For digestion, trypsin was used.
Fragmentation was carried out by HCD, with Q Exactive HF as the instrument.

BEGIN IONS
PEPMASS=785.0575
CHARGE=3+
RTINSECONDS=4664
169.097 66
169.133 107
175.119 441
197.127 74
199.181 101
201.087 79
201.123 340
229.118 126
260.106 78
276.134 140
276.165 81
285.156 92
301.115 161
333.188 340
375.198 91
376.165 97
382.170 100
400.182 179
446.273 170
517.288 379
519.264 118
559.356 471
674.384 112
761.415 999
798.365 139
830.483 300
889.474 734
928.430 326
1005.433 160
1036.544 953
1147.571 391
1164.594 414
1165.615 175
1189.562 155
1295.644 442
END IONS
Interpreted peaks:
* 175.119 = y1
* 201.123 = int(DI-CO)
* 229.118 = int(DI)
* 260.106 = int(MQ)
* 276.134 = int(QF)
* 276.165 = y2
* 285.156 = int(VAN)
* 301.115 = int(DGGA)
* 333.188 = y3
* 382.170 = b5-H2O
* 400.182 = b5
* 446.273 = y4
* 559.356 = y5
* 674.384 = y6
* 761.415 = y7
* 798.365 = b9
* 889.474 = y8
* 1036.544 = y9
* 1147.571 = y10-NH3
* 1164.594 = y10
* 1189.562 = b12
* 1295.644 = y11
Assignment: VDGGAVANNFLMQFQSDILGTR
Confidence: 0.99
Calculated monoisotopic mass: 2352.1532 Da; Intensity explained: 77%; Bonds covered: 13 of 21; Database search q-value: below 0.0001; Observed mass: 2352.151 Da; Residues whose order the peaks leave open: V1-A5, V6-N9, F10-L11